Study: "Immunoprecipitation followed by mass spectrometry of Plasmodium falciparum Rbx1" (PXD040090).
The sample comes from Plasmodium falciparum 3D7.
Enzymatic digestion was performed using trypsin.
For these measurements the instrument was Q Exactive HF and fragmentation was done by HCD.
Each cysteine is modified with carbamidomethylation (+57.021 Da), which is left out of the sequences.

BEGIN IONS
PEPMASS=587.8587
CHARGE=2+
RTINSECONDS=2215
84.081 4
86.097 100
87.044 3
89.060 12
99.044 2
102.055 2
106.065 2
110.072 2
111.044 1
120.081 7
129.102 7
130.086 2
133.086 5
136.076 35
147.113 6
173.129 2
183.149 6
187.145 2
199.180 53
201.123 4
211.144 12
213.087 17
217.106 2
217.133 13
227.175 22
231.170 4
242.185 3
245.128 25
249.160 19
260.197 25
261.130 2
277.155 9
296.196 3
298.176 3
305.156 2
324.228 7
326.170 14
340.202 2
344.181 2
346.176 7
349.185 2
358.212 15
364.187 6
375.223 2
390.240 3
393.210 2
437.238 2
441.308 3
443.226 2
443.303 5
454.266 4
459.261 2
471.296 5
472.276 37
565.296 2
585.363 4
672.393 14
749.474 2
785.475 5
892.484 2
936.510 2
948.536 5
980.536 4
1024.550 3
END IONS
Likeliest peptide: LIYISLPDLK (prob. 99%)
Modified residues: none | Molecular formula: C57H95N11O15 | Monoisotopic mass: 1173.7009 Da | Mass error: +1.6 ppm | Bonds covered: 8 of 9 | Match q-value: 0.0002 | Species: Plasmodium falciparum | Neutral mass: 1173.703 Da | Order taken from the database: none
Labelled peaks:
y1	147.11
y2	260.20
y3	375.22
y4	472.28
y5	585.36
y6	672.39
y7	785.48
y8	948.54
b2	227.18
b3	390.24
y1-H2O	129.10
y1-NH3	130.09
y2-H2O	242.19
y4-H2O	454.27
a2	199.18
int. IS-CO	173.13
int. LP-CO	183.15
int. IS	201.12
int. LP	211.14
int. PD	213.09
int. IY-CO	249.16
int. IY	277.16
int. SLP	298.18
int. LPD	326.17
int. YIS-H2O	346.18
int. YIS	364.19
immonium K-NH3	84.08
immonium L/I	86.10
immonium Y	136.08